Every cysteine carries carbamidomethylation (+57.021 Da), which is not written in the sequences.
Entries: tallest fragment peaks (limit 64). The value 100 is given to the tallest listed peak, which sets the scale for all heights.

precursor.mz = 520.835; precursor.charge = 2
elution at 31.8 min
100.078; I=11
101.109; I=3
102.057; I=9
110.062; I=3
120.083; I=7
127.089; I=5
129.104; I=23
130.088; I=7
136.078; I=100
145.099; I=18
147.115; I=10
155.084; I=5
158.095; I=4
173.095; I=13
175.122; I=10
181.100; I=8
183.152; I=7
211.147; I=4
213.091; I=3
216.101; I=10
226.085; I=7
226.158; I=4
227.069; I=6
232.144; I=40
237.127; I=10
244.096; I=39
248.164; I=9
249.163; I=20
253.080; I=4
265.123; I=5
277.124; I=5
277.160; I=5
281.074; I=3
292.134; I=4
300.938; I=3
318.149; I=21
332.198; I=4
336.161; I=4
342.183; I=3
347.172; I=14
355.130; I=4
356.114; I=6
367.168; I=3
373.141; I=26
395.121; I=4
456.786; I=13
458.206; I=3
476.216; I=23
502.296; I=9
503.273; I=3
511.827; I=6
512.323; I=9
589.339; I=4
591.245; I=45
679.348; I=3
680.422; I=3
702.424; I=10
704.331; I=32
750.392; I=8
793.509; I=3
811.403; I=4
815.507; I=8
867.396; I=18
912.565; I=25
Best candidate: KPIINNITK (99%)
Modifications: none
Chemical formula: C47H85N13O13
Monoisotopic mass: 1039.6390 Da
Share of listed intensity explained: 19%
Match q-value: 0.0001
Neutral mass: 1039.655 Da
Order taken from the database: none
What each peak is: 101.109 is a1, 129.104 is y1-H2O, 130.088 is y1-NH3, 147.115 is y1, 226.158 is b2, 248.164 is y2, 332.198 is b6-NH3 2+, 456.786 is y8 2+, 511.827 is p-H2O 2+, 512.323 is p-NH3 2+, 589.339 is y5, 680.422 is b6, 702.424 is y6, 793.509 is b7, 815.507 is y7, 912.565 is y8

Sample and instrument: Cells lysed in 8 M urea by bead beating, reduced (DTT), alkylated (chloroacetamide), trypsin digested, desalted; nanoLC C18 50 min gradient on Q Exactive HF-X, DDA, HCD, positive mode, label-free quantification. The sample: material: bacterial cells; medium: meat simulation medium; time: exponential growth phase. Proteolysis: trypsin. Fragmentation: HCD; instrument: Q Exactive HF-X.